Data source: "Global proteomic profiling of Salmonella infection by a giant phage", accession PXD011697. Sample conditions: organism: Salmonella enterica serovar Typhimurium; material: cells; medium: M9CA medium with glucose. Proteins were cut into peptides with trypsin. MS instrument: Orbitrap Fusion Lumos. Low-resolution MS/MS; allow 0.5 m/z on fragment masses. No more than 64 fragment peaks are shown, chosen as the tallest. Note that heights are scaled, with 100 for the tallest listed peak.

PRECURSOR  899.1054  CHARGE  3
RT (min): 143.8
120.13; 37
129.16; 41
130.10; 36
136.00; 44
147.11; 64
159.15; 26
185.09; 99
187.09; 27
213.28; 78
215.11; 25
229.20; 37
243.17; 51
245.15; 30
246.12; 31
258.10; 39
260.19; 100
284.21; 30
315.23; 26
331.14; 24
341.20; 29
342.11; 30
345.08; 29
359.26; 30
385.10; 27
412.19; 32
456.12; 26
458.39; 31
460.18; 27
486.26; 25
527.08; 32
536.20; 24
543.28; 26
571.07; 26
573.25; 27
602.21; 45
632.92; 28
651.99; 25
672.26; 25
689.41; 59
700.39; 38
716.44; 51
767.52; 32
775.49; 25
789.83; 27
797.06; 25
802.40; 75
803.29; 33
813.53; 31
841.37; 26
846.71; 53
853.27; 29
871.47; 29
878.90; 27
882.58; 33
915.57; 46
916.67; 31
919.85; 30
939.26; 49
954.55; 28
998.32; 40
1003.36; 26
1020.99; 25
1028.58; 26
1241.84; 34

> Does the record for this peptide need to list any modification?
Yes, report carbamidomethylation on C3, oxidation on M12 and carbamidomethylation on C13.

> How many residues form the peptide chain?
The peptide is 25 residues long.

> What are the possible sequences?
- TIC[Carbamidomethyl]AGNVVTGEM[Oxidation]C[Carbamidomethyl]EELILSGADIVK, confident

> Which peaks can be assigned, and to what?
y8 802.40, y1 147.11, y7 689.41, b7 716.44, y9 915.57, y6 602.21, y1-H2O 129.16, y8 M+1 803.29, y9++ 458.39, y9 M+1 916.67, y2 246.12, y3 359.26, y3-H2O 341.20, a2 187.09, y10 1028.58, b2 215.11, b5-NH3 486.26

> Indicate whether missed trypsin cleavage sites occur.
No missed cleavages.